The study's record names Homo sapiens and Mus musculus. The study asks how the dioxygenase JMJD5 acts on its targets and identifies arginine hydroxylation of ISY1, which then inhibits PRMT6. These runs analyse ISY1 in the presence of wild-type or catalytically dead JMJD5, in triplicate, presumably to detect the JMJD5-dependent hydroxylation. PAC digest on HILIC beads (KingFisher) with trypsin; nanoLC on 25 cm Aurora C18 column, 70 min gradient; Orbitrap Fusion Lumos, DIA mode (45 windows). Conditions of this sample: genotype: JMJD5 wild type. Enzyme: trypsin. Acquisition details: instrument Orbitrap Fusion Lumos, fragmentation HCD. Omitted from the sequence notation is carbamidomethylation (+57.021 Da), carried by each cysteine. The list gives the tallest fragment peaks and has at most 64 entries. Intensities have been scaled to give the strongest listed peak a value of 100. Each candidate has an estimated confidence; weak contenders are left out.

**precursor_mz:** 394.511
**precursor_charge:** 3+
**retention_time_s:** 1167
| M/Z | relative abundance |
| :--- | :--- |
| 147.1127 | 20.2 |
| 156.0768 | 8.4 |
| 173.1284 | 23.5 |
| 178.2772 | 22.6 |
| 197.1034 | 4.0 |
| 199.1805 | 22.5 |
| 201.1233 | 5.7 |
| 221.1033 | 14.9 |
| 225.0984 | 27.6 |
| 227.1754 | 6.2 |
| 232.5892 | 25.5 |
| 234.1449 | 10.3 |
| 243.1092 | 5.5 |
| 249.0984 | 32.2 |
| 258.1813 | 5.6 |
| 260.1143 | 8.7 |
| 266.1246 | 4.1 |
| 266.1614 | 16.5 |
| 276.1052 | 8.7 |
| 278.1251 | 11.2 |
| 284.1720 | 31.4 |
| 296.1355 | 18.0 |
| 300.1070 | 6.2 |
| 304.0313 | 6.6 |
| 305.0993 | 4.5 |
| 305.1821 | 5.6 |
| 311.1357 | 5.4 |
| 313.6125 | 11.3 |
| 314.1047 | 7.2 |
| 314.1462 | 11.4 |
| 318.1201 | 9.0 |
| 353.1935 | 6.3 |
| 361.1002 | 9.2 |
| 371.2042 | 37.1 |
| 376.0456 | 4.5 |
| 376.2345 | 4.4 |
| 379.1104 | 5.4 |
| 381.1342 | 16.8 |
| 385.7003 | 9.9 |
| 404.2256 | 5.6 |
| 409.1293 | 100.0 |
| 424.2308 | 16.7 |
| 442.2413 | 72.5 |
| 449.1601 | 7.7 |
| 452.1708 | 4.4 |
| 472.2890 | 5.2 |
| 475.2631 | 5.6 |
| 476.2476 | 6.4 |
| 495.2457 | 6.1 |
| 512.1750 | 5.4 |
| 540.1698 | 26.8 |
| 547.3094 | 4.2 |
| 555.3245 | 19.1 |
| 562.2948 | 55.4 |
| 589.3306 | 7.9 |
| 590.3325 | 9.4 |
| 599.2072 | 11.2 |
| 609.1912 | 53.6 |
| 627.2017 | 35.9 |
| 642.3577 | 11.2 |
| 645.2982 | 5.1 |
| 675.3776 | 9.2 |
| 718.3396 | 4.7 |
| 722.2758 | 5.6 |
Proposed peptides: {"(pyro)-QHCMSLASHK": "very high"}
Elemental formula: C48H76N16O15S2 | Monoisotopic mass: 1180.5117 Da | Matched intensity: 66%
Peak annotations: y1 (147.1127), SL-CO internal (173.1284), SH-CO internal (197.1034), SL internal (201.1233), a2 (221.1033), SH internal (225.0984), b2 (249.0984), y2-H2O (266.1614), ASH-H2O internal (278.1251), y2 (284.1720), ASH internal (296.1355), b5-H2O 2+ (305.0993), b5 2+ (314.1047), y3-H2O (353.1935), CMS-H2O internal (361.1002), y3 (371.2042), CMS internal (379.1104), a3 (381.1342), b3 (409.1293), y4-H2O (424.2308), y4 (442.2413), a4 (512.1750), b4 (540.1698), y5 (555.3245), a5 (599.2072), b5-H2O (609.1912), b5 (627.2017), y6 (642.3577), b6-H2O (722.2758)